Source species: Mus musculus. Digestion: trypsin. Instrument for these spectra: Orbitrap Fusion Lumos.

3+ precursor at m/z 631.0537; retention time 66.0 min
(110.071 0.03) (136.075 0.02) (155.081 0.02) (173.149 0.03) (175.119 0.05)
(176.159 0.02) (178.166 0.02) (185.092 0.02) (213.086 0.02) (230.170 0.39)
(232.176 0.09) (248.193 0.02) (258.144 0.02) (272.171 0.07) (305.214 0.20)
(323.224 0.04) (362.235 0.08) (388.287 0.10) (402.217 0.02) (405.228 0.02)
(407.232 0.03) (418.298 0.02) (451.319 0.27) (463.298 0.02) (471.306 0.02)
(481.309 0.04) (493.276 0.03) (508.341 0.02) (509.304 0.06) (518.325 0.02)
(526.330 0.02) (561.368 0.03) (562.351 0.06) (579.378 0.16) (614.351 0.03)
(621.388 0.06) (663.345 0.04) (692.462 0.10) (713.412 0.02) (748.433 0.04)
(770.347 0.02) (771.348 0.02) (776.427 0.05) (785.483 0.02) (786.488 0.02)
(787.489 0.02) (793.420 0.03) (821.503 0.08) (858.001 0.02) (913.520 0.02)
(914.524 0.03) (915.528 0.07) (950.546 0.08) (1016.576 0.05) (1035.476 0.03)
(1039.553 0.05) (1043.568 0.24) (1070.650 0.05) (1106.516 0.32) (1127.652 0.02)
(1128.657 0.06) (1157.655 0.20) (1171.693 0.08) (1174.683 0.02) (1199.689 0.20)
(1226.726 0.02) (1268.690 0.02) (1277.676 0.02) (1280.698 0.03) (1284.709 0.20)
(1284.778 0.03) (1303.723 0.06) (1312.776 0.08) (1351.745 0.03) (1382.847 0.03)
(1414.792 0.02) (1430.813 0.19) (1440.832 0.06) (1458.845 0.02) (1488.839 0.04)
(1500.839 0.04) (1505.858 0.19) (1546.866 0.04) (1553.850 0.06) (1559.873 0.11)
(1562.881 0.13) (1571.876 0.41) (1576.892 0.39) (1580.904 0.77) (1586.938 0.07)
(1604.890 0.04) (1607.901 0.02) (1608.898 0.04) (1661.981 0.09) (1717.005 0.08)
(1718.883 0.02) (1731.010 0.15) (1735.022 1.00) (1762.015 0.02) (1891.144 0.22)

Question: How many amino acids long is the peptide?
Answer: The peptide is 8 residues long.

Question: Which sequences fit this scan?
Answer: [+304.2071]-GFK[+304.2071]EEIQK[+304.2071]
Confidence: firm

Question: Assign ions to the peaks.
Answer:
305.214	cleaved tag
362.235	b1
451.319	y1
471.306	b3^2
481.309	a2
509.304	b2
561.368	y2-H2O
562.351	y2-NH3
579.378	y2
692.462	y3
821.503	y4
950.546	y5
1070.650	b4
1171.693	a5
1199.689	b5
1284.778	a6
1312.776	b6
1382.847	y6
1440.832	b7
1891.144	precursor

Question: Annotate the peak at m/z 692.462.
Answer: Peak m/z 692.462 -> y3: the last 3 residues (IQK), charge 1+.

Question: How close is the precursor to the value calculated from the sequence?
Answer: The m/z should be 631.0538 in theory, so the error is -0.2 ppm.